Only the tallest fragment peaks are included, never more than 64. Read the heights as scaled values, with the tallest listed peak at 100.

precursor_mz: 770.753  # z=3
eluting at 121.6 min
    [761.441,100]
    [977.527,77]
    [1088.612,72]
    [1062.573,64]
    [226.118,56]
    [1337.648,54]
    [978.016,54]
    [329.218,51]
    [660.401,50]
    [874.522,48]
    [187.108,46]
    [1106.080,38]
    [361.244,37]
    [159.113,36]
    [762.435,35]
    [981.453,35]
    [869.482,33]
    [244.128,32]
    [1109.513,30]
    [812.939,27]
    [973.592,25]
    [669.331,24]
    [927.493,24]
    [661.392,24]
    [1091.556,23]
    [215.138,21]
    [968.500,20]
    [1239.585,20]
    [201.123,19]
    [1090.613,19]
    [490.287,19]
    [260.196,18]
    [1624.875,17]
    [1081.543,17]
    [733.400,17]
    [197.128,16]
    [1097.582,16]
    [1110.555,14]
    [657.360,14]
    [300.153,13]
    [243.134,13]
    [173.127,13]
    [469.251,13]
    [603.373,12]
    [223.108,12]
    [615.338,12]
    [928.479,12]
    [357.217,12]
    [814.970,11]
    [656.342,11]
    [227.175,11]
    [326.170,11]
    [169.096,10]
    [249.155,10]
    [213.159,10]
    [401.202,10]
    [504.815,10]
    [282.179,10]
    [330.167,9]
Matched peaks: 761.441 (y7), 977.527 (y18++), 1062.573 (y20++), 226.118 (b3-H2O), 1337.648 (b13), 329.218 (a4), 660.401 (y6), 874.522 (y8), 187.108 (b2), 1106.080 (y21++), 361.244 (y3), 159.113 (a2), 869.482 (y16++), 244.128 (b3), 812.939 (y15++), 973.592 (y9), 215.138 (internal IT), 201.123 (internal LS), 490.287 (y4), 260.196 (y2), 1624.875 (y15), 197.128 (internal IT-H2O), 1097.582 (y21-NH3++), 300.153 (internal GIE), 243.134 (internal IE), 173.127 (internal LS-CO), 603.373 (y5), 357.217 (b4), 169.096 (b2-H2O), 213.159 (internal VL), 401.202 (internal TGIE), 330.167 (internal ITD)
Match: VSGITDLSLNSIDVLTGIETLK and a sodium ion in place of a proton (+21.982 Da), position not fixed by the fragments (probable, 90%)
Protein: Adenylosuccinate synthetase (purA, A0ABM5M3I2)
Taxon: Bacillus atrophaeus
Precursor neutral mass: 2309.237 Da

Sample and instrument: The biological source of the sample is Bacillus atrophaeus ATCC 9372. Experimental condition: strain: ATCC 9372; material: spores; extract: SDS-PAGE single band, trypsin digest. The digest was prepared with trypsin. Mass spectrometer used: Q Exactive HF.